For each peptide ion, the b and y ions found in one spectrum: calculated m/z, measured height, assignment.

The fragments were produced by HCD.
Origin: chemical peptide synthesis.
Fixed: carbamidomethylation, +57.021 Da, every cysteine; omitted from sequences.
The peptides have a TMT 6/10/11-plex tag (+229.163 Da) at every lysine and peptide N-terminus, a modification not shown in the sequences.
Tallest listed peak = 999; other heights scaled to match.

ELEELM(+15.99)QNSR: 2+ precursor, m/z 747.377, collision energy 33
175.119 430 y1
262.151 999 y2
326.148 30 y5++
359.213 899 b1
376.194 80 y3
472.297 390 b2
504.252 180 y4
601.339 529 b3
730.382 929 b4
764.372 90 y6
843.466 589 b5
893.415 50 y7
990.502 100 b6
1022.457 50 y8
1118.560 40 b7
1135.541 70 y9

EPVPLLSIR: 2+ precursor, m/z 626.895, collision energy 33
175.119 330 y1
288.203 30 y2
349.732 20 y6++
359.213 999 b1
375.235 30 y3
456.266 40 b2
488.319 20 y4
555.334 280 b3
601.403 10 y5
698.456 130 y6
765.471 130 b5
797.524 10 y7
878.555 80 b6
894.577 609 y8
965.587 70 b7
1078.671 30 b8

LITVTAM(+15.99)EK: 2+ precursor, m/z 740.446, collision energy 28
343.254 999 b1
376.276 390 y1
456.338 799 b2
505.318 170 y2
557.386 430 b3
652.354 90 y3
656.454 410 b4
723.391 150 y4
757.502 230 b5
824.439 260 y5
828.539 120 b6
923.507 100 y6
975.575 20 b7
1024.555 200 y7
1104.617 50 b8
1137.639 150 y8

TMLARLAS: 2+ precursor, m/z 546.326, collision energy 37
106.050 58 y1
177.087 130 y2
290.171 29 y3
331.218 232 b1
401.744 941 b5++
446.272 58 y4
458.286 232 b6++
462.258 449 b2
493.805 478 b7++
517.309 145 y5
575.342 999 b3
630.393 159 y6
646.380 449 b4
761.434 405 y7
802.481 29 b5